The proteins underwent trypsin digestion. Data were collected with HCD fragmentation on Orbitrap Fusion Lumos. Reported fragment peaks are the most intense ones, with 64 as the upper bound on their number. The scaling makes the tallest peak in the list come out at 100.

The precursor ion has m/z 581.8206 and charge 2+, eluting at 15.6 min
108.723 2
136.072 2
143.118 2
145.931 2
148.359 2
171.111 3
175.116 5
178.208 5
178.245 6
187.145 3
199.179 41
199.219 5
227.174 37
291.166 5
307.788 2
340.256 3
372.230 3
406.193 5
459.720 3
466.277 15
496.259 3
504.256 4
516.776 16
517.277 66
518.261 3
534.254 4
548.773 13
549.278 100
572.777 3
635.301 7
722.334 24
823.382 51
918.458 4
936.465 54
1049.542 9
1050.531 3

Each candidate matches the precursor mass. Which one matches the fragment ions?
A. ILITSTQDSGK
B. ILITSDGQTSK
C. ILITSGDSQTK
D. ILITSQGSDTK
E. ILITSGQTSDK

Which one? A, ILITSTQDSGK.

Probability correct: 99%
Assigned peaks: a2 at 199.179 | b2 at 227.174 | y3 at 291.166 | b3 at 340.256 | y4 at 406.193 | y5 at 534.254 | y6 at 635.301 | y7 at 722.334 | y8 at 823.382 | y9-18 at 918.458 | y9 at 936.465 | y10 at 1049.542